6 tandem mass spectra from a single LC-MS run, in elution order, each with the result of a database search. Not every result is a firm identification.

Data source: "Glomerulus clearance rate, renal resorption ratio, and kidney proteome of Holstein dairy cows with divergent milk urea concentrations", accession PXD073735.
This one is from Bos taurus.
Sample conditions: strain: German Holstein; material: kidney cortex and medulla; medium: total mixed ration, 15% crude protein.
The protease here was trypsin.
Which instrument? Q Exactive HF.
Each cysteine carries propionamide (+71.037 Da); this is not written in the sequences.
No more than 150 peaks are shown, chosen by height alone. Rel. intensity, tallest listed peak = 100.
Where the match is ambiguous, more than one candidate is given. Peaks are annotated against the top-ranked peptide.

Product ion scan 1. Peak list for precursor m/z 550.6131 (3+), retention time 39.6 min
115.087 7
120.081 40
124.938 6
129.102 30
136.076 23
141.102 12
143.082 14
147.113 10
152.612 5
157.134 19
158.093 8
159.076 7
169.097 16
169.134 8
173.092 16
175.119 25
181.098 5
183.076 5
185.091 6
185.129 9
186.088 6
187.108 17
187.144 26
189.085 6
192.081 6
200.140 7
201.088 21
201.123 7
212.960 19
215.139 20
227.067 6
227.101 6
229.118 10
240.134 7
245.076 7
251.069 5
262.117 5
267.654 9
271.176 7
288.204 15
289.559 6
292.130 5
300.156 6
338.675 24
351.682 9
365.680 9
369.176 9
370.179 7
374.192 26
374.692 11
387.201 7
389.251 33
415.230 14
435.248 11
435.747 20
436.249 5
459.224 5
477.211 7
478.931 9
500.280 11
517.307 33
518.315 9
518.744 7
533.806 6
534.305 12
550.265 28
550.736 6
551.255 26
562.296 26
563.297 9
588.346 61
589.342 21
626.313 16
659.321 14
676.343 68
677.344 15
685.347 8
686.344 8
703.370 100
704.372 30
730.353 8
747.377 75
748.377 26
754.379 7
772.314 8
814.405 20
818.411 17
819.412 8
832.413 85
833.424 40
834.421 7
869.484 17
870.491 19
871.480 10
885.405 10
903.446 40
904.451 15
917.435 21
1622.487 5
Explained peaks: 175.12: y1 +R, 288.20: y2 +L, 389.25: y3 +T, 517.31: y4 +Q, 588.35: y5 +A, 703.37: y6 +D, 832.41: y7 +E, 903.45: y8 +A, 200.14: b2 +KA, 271.18: b3 +A, 415.23: b5 +SG, 562.30: b6 +F, 676.34: b7 +N, 338.68: b7++, 747.38: b8 +A, 374.19: b8++, 818.41: b9 +A, 158.09: y1-NH3, 500.28: y4-NH3, 686.34: y6-NH3, 814.41: y7-H2O, 659.32: b7-NH3, 730.35: b8-NH3, 365.68: b8-NH3++, 534.31: a6, 115.09: int. AA-CO, 143.08: int. AA, 159.08: int. AS, 173.09: int. AE-CO, 183.08: int. AE-H2O, 186.09: int. NA, 187.14: int. TL-CO, 201.09: int. AE, 215.14: int. TL, 227.07: int. ED-H2O, 245.08: int. ED, 262.12: int. FN, 292.13: int. SGF, 120.08: immonium F, 374.69: b8++ iso1, 518.32: y4 iso1, 563.30: b6 iso1, 677.34: b7 iso1, 704.37: y6 iso1, 748.38: b8 iso1, 819.41: b9 iso1, 904.45: y8 iso1
Likeliest peptide: KAASGFNAAEDAQTLR
ID confidence: 0.99
Cleavages seen: 13 of 15; Protein's organism: Bos taurus

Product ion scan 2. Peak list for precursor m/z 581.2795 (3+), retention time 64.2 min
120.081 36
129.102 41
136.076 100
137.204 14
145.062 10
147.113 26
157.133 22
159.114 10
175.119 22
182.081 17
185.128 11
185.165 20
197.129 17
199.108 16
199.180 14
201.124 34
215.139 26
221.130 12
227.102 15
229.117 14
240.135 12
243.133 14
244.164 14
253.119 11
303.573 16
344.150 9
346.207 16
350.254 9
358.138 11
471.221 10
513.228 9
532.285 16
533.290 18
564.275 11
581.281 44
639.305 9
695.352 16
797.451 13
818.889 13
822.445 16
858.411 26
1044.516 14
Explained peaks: 147.11: y1 +K, 346.21: y3 +AQ, 532.29: y4 +W, 695.35: y5 +Y, 858.41: y6 +Y, 1044.52: y8 +SV, 243.13: b2 +EI, 471.22: b4 +NN, 129.10: y1-H2O, 215.14: a2, 136.08: immonium Y, 533.29: y4 iso1
Likeliest peptide: EINNPESVYYWAQK isolated at M+1
ID confidence: 0.99
Cleavages seen: 8 of 13; Protein's organism: Bos taurus

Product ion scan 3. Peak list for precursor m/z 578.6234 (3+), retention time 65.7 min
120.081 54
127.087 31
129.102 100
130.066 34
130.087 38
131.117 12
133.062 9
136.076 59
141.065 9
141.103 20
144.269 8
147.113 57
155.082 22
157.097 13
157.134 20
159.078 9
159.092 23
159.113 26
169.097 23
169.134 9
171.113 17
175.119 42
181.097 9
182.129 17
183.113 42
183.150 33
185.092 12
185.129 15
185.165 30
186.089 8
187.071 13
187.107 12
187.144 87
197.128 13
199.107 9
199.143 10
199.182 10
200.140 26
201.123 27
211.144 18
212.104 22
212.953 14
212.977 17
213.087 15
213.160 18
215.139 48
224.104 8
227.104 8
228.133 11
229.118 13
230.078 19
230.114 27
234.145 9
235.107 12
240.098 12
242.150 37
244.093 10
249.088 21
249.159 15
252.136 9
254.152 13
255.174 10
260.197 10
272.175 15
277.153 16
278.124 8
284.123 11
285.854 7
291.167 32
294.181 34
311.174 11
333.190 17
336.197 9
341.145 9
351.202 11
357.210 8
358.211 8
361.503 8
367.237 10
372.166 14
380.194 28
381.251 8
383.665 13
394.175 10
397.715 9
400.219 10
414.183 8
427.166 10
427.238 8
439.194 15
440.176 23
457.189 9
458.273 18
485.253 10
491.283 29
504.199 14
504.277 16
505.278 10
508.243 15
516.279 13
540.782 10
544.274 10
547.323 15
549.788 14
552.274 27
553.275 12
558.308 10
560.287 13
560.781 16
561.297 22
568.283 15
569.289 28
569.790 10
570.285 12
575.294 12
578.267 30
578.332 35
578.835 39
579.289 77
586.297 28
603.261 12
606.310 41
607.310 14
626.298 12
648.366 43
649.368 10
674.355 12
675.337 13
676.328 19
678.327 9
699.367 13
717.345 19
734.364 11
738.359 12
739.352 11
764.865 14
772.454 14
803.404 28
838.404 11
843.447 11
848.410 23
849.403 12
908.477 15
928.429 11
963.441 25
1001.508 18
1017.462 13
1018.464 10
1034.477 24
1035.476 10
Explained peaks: 147.11: y1 +K, 234.15: y2 +S, 291.17: y3 +G, 491.28: y5 +SL, 606.31: y6 +D, 734.36: y7 +Q, 848.41: y8 +N, 963.44: y9 +D, 1034.48: y10 +A, 215.14: b2 +TL, 400.22: b4 +GQ, 586.30: b5 +W, 129.10: y1-H2O, 130.09: y1-NH3, 717.35: y7-NH3, 197.13: b2-H2O, 254.15: b3-H2O, 568.28: b5-H2O, 187.14: a2, 372.17: int. GQW, 485.25: int. LGQW, 159.09: immonium W, 569.29: b5-H2O iso1, 607.31: y6 iso1, 1035.48: y10 iso1
Likeliest peptide: TLGQWIADNQDSLGSK isolated at M+1
ID confidence: 0.99
Cleavages seen: 12 of 15; Protein's organism: Bos taurus

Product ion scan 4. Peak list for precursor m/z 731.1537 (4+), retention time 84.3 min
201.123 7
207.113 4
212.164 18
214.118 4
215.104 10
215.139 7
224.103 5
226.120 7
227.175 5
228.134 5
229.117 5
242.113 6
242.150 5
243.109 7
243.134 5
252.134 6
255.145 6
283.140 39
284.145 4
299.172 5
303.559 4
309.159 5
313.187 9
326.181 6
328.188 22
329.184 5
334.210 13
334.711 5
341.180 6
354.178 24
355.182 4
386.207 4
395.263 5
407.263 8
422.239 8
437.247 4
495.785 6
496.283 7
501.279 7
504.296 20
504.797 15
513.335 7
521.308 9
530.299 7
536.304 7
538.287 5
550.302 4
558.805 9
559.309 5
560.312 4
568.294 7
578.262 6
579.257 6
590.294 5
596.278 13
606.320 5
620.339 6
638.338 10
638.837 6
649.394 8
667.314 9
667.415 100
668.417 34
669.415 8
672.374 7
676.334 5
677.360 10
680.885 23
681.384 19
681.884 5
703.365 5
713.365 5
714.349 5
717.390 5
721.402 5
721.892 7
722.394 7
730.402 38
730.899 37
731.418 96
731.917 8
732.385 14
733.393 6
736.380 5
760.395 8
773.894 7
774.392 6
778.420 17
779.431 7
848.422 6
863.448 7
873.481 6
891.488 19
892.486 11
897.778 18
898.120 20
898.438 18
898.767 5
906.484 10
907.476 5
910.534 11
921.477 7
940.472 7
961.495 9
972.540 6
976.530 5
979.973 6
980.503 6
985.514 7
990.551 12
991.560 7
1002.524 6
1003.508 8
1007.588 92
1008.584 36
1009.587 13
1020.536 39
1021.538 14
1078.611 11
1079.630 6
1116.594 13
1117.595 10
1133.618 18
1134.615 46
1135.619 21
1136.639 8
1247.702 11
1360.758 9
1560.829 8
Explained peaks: 513.34: y5, 667.42: y7 +PG, 334.21: y7++, 910.53: y10 +GSV, 1007.59: y11 +P, 504.30: y11++, 1078.61: y12 +A, 1360.76: y15 +PGQ, 680.89: y15++, 252.13: b3 +GPP, 606.32: b7, 677.36: b8 +A, 778.42: b9 +T, 891.49: b10 +L, 990.55: b11 +V, 1134.62: b13 +SG, 1247.70: b14 +I, 1560.83: b19, 495.79: y11-NH3++, 672.37: y15-NH3++, 760.40: b9-H2O, 873.48: b10-H2O, 972.54: b11-H2O, 1116.59: b13-H2O, 730.90: precursor++++, 215.14: int. TL, 224.10: int. PSG-H2O, 226.12: int. GAP, 242.11: int. PSG, 242.15: int. GIA, 243.11: int. AGGG, 283.14: int. PGQ, 299.17: int. GIAG, 329.18: int. SGIA, 341.18: int. PGSV, 354.18: int. APGQ, 422.24: int. PGPGL, 521.31: int. PGPGLV, 284.15: int. PGQ iso1, 334.71: y7++ iso1, 355.18: int. APGQ iso1, 496.28: y11-NH3++ iso1, 504.80: y11++ iso1, 668.42: y7 iso1, 669.42: y7 iso2, 681.38: y15++ iso1, 681.88: y15++ iso2, 892.49: b10 iso1, 991.56: b11 iso1, 1008.58: y11 iso1, 1009.59: y11 iso2, 1117.60: b13-H2O iso1, 1135.62: b13 iso1
Likeliest peptide: GPPPSGIATLVSGIAGGGAPGQAPGSVPGPGLVK isolated at M+1
ID confidence: 0.90
Cleavages seen: 14 of 33; Protein's organism: Bos taurus

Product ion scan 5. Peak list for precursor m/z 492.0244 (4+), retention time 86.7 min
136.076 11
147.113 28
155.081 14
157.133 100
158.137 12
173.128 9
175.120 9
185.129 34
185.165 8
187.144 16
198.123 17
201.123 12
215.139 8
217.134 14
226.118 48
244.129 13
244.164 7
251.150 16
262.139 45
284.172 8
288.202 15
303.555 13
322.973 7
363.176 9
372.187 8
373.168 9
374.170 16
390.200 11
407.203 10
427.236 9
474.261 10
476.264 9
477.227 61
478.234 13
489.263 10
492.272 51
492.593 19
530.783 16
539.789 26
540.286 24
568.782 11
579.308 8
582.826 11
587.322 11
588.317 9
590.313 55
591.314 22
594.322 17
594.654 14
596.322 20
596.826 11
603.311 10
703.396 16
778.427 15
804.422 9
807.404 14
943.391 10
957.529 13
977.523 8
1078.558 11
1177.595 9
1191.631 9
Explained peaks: 147.11: y1 +K, 262.14: y2 +N[+0.9840], 390.20: y3 +Q, 477.23: y4 +S, 590.31: y5 +L, 703.40: y6 +L, 1177.60: y10, 778.43: y13++ +HLK, 594.32: y15+++ +PQ, 185.13: b2 +AL, 244.13: y2-H2O, 372.19: y3-H2O, 373.17: y3-NH3, 157.13: a2, 173.13: int. LS-CO, 187.14: int. TL-CO, 198.12: int. PQ-CO, 201.12: int. LS, 215.14: int. TL, 226.12: int. PQ, 251.15: int. HL, 363.18: int. PQH, 374.17: int. PFE, 476.26: int. LPQH, 158.14: a2 iso1, 478.23: y4 iso1, 591.31: y5 iso1, 594.65: y15+++ iso1
Likeliest peptide: ALPQHLKPFETLLSQN[+0.9840]K
ID confidence: 0.98
Cleavages seen: 9 of 16

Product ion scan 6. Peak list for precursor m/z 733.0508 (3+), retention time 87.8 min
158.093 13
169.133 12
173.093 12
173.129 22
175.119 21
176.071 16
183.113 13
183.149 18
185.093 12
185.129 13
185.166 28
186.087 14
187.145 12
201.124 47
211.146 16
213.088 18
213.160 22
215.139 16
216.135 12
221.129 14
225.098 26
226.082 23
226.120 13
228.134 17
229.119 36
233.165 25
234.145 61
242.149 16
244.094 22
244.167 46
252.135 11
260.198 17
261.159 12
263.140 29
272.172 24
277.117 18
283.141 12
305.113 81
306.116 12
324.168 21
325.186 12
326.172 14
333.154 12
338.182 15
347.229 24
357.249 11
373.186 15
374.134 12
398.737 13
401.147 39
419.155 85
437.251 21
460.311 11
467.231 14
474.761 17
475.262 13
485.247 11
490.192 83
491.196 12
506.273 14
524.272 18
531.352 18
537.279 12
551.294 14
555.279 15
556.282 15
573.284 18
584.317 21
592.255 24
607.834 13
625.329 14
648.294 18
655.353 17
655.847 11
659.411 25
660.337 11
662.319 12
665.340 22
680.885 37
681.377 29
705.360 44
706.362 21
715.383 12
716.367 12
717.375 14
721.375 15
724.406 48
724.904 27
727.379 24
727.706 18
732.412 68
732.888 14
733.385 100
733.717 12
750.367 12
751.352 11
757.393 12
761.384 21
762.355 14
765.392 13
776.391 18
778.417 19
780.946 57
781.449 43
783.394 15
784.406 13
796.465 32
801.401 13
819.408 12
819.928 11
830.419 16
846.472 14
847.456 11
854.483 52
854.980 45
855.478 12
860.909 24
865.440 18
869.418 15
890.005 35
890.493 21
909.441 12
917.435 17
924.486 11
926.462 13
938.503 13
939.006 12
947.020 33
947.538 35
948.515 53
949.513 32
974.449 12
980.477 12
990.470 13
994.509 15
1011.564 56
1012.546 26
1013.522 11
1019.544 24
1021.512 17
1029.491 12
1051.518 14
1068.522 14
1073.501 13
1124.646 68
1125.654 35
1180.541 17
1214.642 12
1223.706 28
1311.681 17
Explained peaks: 234.15: y2 +SK, 347.23: y3 +L, 460.31: y4 +L, 531.35: y5 +A, 659.41: y6 +Q, 796.47: y7 +H, 398.74: y7++, 1011.56: y9 +SQ, 1124.65: y10 +I, 1223.71: y11 +V, 680.89: y12++ +H, 724.41: y13++ +S, 780.95: y14++ +L, 854.48: y15++ +F, 890.01: y16++ +A, 947.02: y17++ +N, 176.07: b1 +[+27.9949]-F, 305.11: b2 +E, 419.16: b3 +N, 490.19: b4 +A, 974.45: b8, 1073.50: b9 +V, 869.42: b15++, 216.14: y2-H2O, 938.50: y17-NH3++, 401.15: b3-H2O, 860.91: b15-NH3++, 917.44: b16-NH3++, 277.12: a2, 727.38: precursor-NH3+++, 158.09: int. NA-CO, 173.13: int. LS-CO, 183.11: int. LS-H2O, 185.13: int. AL, 185.17: int. VI-CO, 186.09: int. NA, 201.12: int. LS, 213.16: int. VI, 225.10: int. SH, 226.08: int. EN-H2O, 233.17: int. FL-CO, 244.09: int. EN, 261.16: int. FL, 324.17: int. SHV, 333.15: int. NAF, 338.18: int. LSH, 437.25: int. LSHV, 485.25: int. FLSH, 306.12: b2 iso1, 491.20: b4 iso1, 724.90: y13++ iso1, 781.45: y14++ iso1, 854.98: y15++ iso1, 855.48: y15++ iso2, 939.01: y17-NH3++ iso1, 1125.65: y10 iso1
Likeliest peptide: [+27.9949]-FENAFLSHVISQHQALLSK
ID confidence: 0.80